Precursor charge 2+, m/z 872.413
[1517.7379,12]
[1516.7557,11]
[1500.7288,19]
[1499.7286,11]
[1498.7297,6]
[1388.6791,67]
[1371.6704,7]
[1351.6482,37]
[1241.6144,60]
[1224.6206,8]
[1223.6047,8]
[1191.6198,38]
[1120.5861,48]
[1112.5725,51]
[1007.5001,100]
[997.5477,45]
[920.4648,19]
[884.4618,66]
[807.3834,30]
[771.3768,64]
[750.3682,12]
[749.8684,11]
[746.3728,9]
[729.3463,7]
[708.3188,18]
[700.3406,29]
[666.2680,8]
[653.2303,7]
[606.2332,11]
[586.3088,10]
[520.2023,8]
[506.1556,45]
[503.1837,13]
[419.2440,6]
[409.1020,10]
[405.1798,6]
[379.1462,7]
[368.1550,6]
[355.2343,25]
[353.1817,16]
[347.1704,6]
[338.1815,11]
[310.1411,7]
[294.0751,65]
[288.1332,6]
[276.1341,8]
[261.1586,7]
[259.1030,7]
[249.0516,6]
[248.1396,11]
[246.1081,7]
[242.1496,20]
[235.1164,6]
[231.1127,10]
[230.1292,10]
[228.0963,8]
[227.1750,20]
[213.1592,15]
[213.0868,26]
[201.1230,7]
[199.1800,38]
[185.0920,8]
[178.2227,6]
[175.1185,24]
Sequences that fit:
1. SGTFC(cam)AISIVC(cam)EMLR: 99%
PTMs: carbamidomethylation on C5 and carbamidomethylation on C11; Elemental formula: C73H122N20O23S3; Calculated mass: 1742.8154 Da; Intensity explained: 31%; Bond coverage: 10 of 14; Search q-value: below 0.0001; Protein's organism: Homo sapiens; Neutral mass: 1742.811 Da; Order not fixed by the main ion series: S1-T3, C11-E12, M13-L14
Interpreted peaks: 175.1185: y_1, 419.2440: y_3, 708.3188: y_5, 807.3834: y_6, 920.4648: y_7, 1007.5001: y_8, 1120.5861: y_9, 1191.6198: y_10, 1351.6482: y_11, 1498.7297: y_12, 749.8684: y_12 2+, 246.1081: b_3, 228.0963: b_3-H2O, 606.2332: b_6-H2O, 379.1462: internal FC(cam)A, 750.3682: y_12 2+ isotope, 1499.7286: y_12 isotope, 1500.7288: y_12 2nd isotope
Probably co-isolated: ILQFEDILANTFYR [z=2] - 227.1750: b_2, 338.1815: y_2, 355.2343: b_3, 700.3406: y_5, 746.3728: b_6, 771.3768: y_6, 884.4618: y_7, 997.5477: y_8, 1112.5725: y_9, 1241.6144: y_10, 1388.6791: y_11

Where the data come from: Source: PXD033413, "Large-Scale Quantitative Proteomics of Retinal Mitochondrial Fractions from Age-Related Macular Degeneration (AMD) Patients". The sample analysed here came from Homo sapiens. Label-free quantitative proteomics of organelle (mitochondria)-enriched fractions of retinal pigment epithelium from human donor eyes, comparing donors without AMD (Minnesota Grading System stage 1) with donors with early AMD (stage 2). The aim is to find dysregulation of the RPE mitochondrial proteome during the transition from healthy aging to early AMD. Conditions of this sample: material: retinal pigment epithelium, organelle-enriched fraction; clinical group: early AMD (Minnesota Grading System stage 2). The enzyme used for digestion was trypsin. Mass spectrometer: Orbitrap Fusion Lumos.